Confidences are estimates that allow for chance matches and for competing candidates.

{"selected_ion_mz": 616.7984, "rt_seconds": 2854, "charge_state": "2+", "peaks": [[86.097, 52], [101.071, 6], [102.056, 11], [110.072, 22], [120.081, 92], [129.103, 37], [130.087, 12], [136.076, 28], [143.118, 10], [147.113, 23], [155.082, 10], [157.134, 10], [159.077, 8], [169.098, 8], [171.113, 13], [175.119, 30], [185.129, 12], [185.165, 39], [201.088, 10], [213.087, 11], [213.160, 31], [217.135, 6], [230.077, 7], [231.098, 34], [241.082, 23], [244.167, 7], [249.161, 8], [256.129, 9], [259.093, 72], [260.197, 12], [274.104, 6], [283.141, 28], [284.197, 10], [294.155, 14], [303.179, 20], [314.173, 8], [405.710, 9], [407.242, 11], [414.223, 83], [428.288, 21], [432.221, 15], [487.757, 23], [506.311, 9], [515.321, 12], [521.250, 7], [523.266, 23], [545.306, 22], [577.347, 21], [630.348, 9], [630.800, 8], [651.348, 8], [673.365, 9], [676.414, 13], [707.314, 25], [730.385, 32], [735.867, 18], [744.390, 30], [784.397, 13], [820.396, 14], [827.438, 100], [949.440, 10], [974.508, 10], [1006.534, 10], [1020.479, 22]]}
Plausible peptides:
1. EEFPGQLEGAR - firm
Formula: C53H81N15O19 | Theoretical neutral mass: 1231.5833 Da | Error: -0.9 ppm | Taxon: Ectocarpus siliculosus | Precursor neutral mass: 1231.582 Da | Order taken from the database: G9-A10
Assigned peaks: y(8) at 827.438, imm. F at 120.081, y(8)^2 at 414.223, b(2) at 259.093, imm. L/I at 86.097, a(2) at 231.098, y(7) at 730.385, y(1) at 175.119, internal PGQ at 283.141, y(9)^2 at 487.757, b(2)-18 at 241.082, y(5) at 545.306, y(3) at 303.179, y(4) at 432.221, a(1) at 102.056, internal PG at 155.082, y(9) at 974.508, y(6) at 673.365, y(8)-17^2 at 405.710, imm. Q at 101.071

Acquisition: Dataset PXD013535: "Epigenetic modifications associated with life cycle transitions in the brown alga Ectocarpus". The sample derives from Ectocarpus siliculosus. The sample: strain: Ec32; material: histones from isolated nuclei; extract: acid-extracted histones, SDS-PAGE gel band, protease digest. Protease for the digest: trypsin. Which instrument and fragmentation? Q Exactive HF-X and HCD.